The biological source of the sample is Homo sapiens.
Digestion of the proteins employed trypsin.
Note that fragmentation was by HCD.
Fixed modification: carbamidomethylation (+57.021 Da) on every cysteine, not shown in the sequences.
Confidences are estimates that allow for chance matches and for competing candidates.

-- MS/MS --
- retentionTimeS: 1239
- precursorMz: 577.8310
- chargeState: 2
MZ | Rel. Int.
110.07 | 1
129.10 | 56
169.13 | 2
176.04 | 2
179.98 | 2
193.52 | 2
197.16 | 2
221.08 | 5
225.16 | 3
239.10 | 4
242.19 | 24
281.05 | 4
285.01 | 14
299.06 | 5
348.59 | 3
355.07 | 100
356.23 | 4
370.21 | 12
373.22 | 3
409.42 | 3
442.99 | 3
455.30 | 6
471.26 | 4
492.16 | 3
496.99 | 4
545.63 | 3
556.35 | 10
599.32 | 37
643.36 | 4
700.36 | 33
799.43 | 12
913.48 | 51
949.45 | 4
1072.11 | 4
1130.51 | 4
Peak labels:
| m/z | ion |
|---|---|
| 373.22 | y3 +PTR |
| 599.32 | y5 +PE |
| 700.36 | y6 +T |
| 799.43 | y7 +V |
| 913.48 | y8 +N |
| 242.19 | b2 +IK |
| 356.23 | b3 +N |
| 455.30 | b4 +V |
| 556.35 | b5 +T |
| 225.16 | b2-NH3 |
ID: IKNVTPEPTR (very strong)
Modifications: none
Formula: C50H87N15O16
Monoisotopic mass: 1153.6455 Da
Protein's organism: Homo sapiens